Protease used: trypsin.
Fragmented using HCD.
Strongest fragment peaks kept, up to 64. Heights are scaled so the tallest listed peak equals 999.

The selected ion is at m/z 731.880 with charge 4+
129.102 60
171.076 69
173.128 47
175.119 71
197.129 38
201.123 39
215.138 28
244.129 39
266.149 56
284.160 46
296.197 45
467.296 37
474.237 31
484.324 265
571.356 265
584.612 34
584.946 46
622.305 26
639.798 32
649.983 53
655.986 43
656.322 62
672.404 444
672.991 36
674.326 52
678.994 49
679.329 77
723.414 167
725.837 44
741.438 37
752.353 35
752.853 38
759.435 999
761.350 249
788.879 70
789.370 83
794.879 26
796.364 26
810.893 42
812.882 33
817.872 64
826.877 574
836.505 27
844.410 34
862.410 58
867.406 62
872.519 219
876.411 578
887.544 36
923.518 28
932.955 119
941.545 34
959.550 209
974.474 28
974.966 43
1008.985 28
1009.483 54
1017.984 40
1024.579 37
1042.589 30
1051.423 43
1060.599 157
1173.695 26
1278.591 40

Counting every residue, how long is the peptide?
Its length is 27 residues.

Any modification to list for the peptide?
Yes, the following: oxidation on M8.

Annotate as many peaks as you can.
175.119 -> y1 +R | 484.324 -> y4 +PLV | 571.356 -> y5 +S | 672.404 -> y6 +T | 759.435 -> y7 +S | 872.519 -> y8 +L | 959.550 -> y9 +S | 1060.599 -> y10 +T | 1051.423 -> b9 | 1278.591 -> b11 +KV | 639.798 -> b11++ | 725.837 -> b13++ +TA | 826.877 -> b15++ +AM | 876.411 -> b16++ +V | 584.612 -> b16+++ | 932.955 -> b17++ +L | 622.305 -> b17+++ | 655.986 -> b18+++ +T | 467.296 -> y4-NH3 | 941.545 -> y9-H2O | 1042.589 -> y10-H2O | 656.322 -> b6-H2O | 752.353 -> b14-H2O++ | 817.872 -> b15-H2O++ | 867.406 -> b16-H2O++ | 974.474 -> b18-H2O++ | 974.966 -> b18-NH3++ | 1017.984 -> b19-H2O++ | 173.128 -> int(VT-CO) | 197.129 -> int(LT-H2O) | 201.123 -> int(VT) | 215.138 -> int(LT) | 244.129 -> int(DK) | 584.946 -> b16+++ 13C | 752.853 -> b14-H2O++ 13C

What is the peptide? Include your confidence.
KSSEELDM(ox)DKVTAAMVLTSLSTSPLVR, probability 0.99

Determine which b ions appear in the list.
b9, b11, b13, b15, b16, b17 and b18.

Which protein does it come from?
Zinc finger protein 704 (ZNF704, Q6ZNC4), residues 75 to 101.